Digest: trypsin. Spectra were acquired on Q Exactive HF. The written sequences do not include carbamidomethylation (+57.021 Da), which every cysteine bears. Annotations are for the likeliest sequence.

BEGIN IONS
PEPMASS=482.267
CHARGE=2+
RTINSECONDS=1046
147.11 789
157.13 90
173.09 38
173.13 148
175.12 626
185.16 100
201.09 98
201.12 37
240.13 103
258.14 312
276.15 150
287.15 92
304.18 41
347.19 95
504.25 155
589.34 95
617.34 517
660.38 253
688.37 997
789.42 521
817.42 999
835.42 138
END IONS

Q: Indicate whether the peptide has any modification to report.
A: Yes, the peptide is modified: deamidation on Q3.

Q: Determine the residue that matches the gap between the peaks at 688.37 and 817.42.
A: Difference 129.05, in line with glutamate (E) (residue mass 129.04).

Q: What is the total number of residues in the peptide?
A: The peptide is 8 residues long.

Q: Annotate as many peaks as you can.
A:
- 147.11: y1
- 173.09: int(Q(+0.98)A-CO)
- 201.09: int(Q(+0.98)A)
- 258.14: y2-H2O
- 276.15: y2
- 287.15: b2-NH3
- 304.18: b2
- 347.19: y3
- 504.25: b4
- 589.34: a5
- 617.34: b5
- 660.38: a6
- 688.37: b6
- 789.42: a7
- 817.42: b7

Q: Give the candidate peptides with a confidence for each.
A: FRQ(+0.98)ALAEK
Chance of being right: 98%

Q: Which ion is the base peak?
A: The peak at m/z 817.42 comes from b7, that is, the first 7 residues (FRQALAE), charge 1+.